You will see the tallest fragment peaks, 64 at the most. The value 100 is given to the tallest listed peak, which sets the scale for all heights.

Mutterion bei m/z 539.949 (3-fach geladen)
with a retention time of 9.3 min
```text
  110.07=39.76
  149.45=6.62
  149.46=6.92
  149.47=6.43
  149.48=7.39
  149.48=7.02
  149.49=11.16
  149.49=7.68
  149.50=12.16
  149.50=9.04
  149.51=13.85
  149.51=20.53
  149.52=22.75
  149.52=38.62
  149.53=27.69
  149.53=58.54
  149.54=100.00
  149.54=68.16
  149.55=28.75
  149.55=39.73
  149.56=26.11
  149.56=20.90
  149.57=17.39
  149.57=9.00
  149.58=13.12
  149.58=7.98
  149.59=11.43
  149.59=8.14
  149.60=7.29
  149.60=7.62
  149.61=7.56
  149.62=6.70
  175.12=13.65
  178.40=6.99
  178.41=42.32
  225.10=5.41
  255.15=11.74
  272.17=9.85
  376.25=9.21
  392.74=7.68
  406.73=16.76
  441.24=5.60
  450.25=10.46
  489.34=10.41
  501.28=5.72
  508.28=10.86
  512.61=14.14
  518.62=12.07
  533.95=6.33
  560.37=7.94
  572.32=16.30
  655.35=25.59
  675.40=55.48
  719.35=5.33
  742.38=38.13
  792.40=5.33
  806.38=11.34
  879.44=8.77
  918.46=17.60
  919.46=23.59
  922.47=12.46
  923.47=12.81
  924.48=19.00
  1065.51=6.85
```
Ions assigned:
m/z 110.07: Imm-H
m/z 175.12: y1
m/z 255.15: y2-NH3
m/z 272.17: y2
m/z 376.25: b1
m/z 406.73: b5(2+)
m/z 441.24: b6-H2O(2+)
m/z 450.25: b6(2+)
m/z 489.34: b2
m/z 501.28: y4
m/z 518.62: precursor-CH4SO(3+)
m/z 533.95: precursor-H2O(3+)
m/z 560.37: b3
m/z 572.32: y5
m/z 655.35: y6-CH4SO
m/z 675.40: b4
m/z 719.35: y6
m/z 742.38: y7-CH4SO
m/z 806.38: y7
m/z 879.44: y8-CH4SO
m/z 1065.51: y10-CH4SO
Rank 1: [TMTpro]-ALADHSM[Oxidation]AQTPR, near certain
Elemental formula: C61[13C]7H113N19[15N]2O22S | Monoisotopic mass: 1616.8265 Da | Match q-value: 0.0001 | Measured neutral mass: 1616.825 Da

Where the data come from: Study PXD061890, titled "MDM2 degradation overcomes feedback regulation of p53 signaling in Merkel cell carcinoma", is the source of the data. Origin (species): Homo sapiens. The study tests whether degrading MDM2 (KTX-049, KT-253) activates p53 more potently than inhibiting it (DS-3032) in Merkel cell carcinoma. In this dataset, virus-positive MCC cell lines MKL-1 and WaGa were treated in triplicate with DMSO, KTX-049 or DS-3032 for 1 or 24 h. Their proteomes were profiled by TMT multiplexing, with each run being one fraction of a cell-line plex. The digest was prepared with trypsin. How were the spectra acquired? On Orbitrap Fusion Lumos, using HCD.